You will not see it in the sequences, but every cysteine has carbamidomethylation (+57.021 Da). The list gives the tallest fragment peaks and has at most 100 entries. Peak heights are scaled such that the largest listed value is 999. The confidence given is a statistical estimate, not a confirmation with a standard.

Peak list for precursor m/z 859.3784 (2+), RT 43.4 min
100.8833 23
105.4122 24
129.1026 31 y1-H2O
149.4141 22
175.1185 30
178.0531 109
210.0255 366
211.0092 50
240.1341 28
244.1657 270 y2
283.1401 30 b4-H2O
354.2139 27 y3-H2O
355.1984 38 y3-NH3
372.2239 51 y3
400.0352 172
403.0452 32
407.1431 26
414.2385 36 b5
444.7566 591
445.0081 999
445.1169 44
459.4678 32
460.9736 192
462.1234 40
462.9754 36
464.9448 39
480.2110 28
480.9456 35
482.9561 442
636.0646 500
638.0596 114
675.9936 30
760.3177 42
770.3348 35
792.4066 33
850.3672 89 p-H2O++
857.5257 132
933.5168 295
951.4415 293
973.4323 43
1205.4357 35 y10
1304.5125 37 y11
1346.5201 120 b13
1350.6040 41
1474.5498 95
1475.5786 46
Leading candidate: GGSVLVTCSTSCDQPK with a sodium ion in place of a proton (+21.982 Da); the site is not settled
Probability correct: 40%
Other contenders: none of these, 60%
Precursor neutral mass: 1716.742 Da

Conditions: The material is from Homo sapiens. Conditions of this sample: material: tracheal aspirate; clinical group: intubated premature infant with lung injury. Cleaved with trypsin. Precursors were fragmented using HCD; instrument: Q Exactive.